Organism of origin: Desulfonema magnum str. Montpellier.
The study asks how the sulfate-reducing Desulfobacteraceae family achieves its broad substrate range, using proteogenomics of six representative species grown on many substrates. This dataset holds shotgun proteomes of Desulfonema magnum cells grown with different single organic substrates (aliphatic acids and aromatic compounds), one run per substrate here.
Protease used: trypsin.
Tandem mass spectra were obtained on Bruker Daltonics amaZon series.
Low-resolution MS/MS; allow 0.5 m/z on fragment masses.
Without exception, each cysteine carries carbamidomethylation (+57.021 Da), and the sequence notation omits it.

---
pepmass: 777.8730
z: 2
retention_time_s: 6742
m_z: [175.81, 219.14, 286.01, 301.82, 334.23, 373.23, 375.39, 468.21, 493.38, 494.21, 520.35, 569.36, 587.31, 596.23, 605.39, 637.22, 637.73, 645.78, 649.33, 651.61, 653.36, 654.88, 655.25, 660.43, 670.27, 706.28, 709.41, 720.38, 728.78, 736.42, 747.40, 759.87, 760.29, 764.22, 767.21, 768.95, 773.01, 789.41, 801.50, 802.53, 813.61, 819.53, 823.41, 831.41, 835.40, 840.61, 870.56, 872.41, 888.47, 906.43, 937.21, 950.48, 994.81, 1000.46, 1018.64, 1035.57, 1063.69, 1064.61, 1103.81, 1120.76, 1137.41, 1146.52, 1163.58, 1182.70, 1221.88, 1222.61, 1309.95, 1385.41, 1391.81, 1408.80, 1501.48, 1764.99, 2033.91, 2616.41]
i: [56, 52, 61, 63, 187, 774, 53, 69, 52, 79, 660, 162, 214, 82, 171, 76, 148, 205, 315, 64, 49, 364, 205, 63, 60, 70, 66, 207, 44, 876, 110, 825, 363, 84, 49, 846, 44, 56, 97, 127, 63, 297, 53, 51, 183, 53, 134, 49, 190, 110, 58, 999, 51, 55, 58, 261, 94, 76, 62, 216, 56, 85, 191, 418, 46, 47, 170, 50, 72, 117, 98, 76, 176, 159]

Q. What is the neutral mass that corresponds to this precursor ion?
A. M = (m/z − 1.00728) × 2 = 1553.731 Da.

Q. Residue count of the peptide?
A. 14 residues long.

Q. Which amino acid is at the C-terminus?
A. Lysine (K)

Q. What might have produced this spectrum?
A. VFSTGIDVSEFPEK 99%

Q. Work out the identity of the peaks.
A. 373.23 -> y3; 520.35 -> y4; 649.33 -> y5; 736.42 -> y6; 835.40 -> y7; 950.48 -> y8; 1063.69 -> y9; 1120.76 -> y10; 654.88 -> y12^2; 334.23 -> b3; 605.39 -> b6; 720.38 -> b7; 819.53 -> b8; 906.43 -> b9; 1035.57 -> b10; 1182.70 -> b11; 1408.80 -> b13; 645.78 -> y12-H2O^2; 587.31 -> b6-H2O; 801.50 -> b8-H2O; 888.47 -> b9-H2O; 219.14 -> a2; 768.95 -> p-H2O^2; 1064.61 -> y9 M+1

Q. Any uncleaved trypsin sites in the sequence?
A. None present.

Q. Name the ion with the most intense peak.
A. At m/z 950.48: y8, corresponding to the last 8 residues (DVSEFPEK), charge 1+.

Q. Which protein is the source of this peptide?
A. Enoyl-CoA hydratase domain-containing protein 3, mitochondrial (dnm_035630, A0A975BKS0), residues 60 to 73.